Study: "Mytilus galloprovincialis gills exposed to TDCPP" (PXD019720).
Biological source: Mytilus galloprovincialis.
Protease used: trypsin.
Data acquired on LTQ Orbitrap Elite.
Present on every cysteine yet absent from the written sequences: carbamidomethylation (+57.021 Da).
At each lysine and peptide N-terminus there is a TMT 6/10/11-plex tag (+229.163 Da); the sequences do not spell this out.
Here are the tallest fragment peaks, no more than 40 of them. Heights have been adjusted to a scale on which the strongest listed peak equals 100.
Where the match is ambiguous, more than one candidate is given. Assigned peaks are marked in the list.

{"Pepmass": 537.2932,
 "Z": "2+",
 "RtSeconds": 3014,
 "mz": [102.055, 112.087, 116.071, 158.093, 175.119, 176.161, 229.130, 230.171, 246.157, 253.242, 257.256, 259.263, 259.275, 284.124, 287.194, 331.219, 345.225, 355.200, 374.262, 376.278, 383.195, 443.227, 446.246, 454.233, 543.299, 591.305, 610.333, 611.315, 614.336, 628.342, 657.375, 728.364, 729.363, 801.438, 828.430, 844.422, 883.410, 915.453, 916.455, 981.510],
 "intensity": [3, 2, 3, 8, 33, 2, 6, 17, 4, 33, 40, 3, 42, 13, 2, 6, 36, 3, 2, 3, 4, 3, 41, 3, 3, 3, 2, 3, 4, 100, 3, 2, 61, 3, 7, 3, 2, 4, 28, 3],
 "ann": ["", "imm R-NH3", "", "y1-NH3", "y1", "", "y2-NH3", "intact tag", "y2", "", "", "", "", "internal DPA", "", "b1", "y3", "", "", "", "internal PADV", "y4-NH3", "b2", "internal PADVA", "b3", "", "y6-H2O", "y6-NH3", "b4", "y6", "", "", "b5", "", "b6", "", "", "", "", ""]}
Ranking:
#1 TDPADVAR - 99%
Modifications: only the fixed ones
Calculated monoisotopic mass: 1072.5716 Da
Precursor error: +0.3 ppm
Explained intensity: 65%
Bond coverage: 7 of 7
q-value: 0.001
Source protein: phosphoenolpyruvate carboxykinase (GTP) (MGAL_10B018446, A0A8B6CG53)
Location: 101-108
Protein's organism: Mytilus galloprovincialis
Precursor neutral mass: 1072.572 Da
Order taken from the database: none